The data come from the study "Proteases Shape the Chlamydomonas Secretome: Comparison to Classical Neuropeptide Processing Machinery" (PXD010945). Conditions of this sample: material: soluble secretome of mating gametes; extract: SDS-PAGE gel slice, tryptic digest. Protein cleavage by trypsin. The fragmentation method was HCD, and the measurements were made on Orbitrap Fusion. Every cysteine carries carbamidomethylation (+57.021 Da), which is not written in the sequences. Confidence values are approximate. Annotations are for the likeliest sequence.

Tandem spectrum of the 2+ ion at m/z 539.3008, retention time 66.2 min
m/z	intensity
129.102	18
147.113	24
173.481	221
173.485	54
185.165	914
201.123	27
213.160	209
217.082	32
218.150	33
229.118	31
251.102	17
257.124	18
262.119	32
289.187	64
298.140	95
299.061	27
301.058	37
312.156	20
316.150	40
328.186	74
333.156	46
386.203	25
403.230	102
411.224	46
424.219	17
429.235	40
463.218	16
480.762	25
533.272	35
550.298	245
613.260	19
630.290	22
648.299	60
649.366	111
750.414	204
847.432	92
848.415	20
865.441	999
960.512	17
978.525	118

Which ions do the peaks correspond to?
865.441	y(8)
185.165	a(2)
550.298	y(5)
213.160	b(2)
750.414	y(7)
978.525	y(9)
649.366	y(6)
403.230	y(4)
298.140	DTV-H2O internal
847.432	y(8)-H2O
328.186	b(3)
289.187	y(3)
411.224	b(4)-H2O
333.156	FNA internal
429.235	b(4)
316.150	DTV internal
533.272	y(5)-NH3
218.150	y(2)
262.119	FN internal
217.082	DT internal
229.118	ID internal
201.123	y(2)-NH3
480.762	y(9)-H2O++
386.203	y(4)-NH3
147.113	y(1)
848.415	y(8)-NH3
257.124	NAA internal
129.102	y(1)-H2O
960.512	y(9)-H2O
424.219	y(8)-H2O++
463.218	DTVF internal

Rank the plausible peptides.
1. VIDTVFNAAK (confidence 99%)

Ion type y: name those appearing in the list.
y1, y2, y3, y4, y5, y6, y7, y8 and y9.

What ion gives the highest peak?
That's y(8) at m/z 865.441, in other words the last 8 residues (DTVFNAAK), charge 1+.

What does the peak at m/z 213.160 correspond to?
The m/z 213.160 peak is b(2), meaning the first 2 residues (VI), charge 1+.

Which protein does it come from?
Uncharacterized protein (CHLRE_16g680700v5, A8J3W1), residues 49 to 58.